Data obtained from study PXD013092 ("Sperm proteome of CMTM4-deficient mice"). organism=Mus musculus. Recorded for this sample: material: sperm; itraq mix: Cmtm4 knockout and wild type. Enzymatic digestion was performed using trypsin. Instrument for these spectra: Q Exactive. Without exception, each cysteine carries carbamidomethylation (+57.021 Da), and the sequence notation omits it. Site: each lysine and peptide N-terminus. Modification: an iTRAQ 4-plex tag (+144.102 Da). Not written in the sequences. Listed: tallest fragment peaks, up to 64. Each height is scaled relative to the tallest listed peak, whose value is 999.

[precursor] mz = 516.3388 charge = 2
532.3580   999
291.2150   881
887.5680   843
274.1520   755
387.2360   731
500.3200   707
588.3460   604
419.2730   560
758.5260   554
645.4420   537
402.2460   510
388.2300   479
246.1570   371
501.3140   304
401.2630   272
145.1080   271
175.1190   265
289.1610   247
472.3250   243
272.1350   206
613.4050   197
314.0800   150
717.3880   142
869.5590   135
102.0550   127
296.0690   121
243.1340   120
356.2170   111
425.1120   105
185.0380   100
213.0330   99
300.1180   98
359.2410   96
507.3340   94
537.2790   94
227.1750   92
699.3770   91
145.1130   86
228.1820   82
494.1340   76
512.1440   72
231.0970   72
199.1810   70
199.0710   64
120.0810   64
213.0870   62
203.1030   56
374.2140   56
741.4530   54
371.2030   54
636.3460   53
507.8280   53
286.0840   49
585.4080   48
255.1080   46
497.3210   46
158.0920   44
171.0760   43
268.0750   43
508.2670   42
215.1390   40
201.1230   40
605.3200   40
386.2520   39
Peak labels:
* 291.2150 = y1 +K
* 419.2730 = y3 +AG
* 532.3580 = y4 +L
* 645.4420 = y5 +I
* 758.5260 = y6 +L
* 274.1520 = b1 +E
* 387.2360 = b2 +L
* 500.3200 = b3 +I
* 613.4050 = b4 +L
* 401.2630 = y3-18
* 402.2460 = y3-17
* 246.1570 = a1
* 359.2410 = a2
* 472.3250 = a3
* 585.4080 = a4
* 507.3340 = prec-18^2+
* 507.8280 = prec-17^2+
* 199.1810 = internal LI-28
* 227.1750 = internal LI
* 102.0550 = E immonium
* 145.1080 = intact tag
Candidates:
1. ELILAGK: 95%
Modified residues: only the fixed ones
Monoisotopic mass: 1030.6630 Da
Mass error: +0.0 ppm
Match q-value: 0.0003
Neutral mass: 1030.663 Da
Order not shown by the fragments: A5-G6